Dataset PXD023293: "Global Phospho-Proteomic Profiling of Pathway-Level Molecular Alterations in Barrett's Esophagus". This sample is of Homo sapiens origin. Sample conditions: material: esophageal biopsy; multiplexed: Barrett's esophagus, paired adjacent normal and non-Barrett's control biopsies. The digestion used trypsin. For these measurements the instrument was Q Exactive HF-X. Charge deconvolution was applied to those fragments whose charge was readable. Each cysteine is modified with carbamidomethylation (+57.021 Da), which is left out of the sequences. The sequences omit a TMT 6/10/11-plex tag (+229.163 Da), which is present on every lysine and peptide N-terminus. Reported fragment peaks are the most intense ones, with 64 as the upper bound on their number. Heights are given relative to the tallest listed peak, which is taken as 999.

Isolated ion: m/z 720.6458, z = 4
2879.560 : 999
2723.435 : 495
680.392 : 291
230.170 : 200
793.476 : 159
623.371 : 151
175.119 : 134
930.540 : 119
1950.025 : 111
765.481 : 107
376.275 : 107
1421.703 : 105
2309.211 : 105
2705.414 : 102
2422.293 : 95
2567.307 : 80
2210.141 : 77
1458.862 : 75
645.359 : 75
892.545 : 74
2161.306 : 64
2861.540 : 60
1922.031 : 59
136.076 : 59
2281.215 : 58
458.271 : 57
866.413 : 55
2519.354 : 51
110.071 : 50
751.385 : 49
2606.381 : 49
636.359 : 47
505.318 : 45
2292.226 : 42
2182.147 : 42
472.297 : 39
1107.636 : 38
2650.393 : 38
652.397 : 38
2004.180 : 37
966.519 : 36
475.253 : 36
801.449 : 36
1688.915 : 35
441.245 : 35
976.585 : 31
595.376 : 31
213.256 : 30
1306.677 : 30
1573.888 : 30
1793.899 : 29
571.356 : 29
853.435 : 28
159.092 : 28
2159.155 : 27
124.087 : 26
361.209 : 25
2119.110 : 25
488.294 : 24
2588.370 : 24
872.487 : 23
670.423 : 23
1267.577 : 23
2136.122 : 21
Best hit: MNLGVGAYRDDNGKPYVLPSVR
Assignment confidence: 0.99
Calculated monoisotopic mass: 2878.5529 Da | Explained intensity: 55% | Cleavages seen: 17 of 21 | Protein match: Aspartate aminotransferase, mitochondrial (GOT2, P00505) | Protein positions: 60-81 | Taxon: Homo sapiens | Order taken from the database: Y8-R9, N12-K14, P15-Y16
Peak assignments: 2879.560 precursor; 230.170 tag ion; 175.119 y1; 930.540 y8; 1950.025 b14; 1421.703 b11; 2309.211 b17; 2422.293 b18; 2210.141 b16; 1458.862 y11; 645.359 b4; 1922.031 a14; 136.076 Y immonium; 2281.215 a17; 458.271 y4; 2519.354 b19; 2606.381 b20; 2292.226 y19; 2182.147 a16; 966.519 b14-H2O^2; 475.253 b2; 801.449 b6; 1688.915 y13; 441.245 y4-NH3; 1306.677 b10; 1573.888 y12; 571.356 y5; 361.209 b1; 2119.110 y17-NH3; 2588.370 b20-H2O; 872.487 b7; 670.423 y6; 2136.122 y17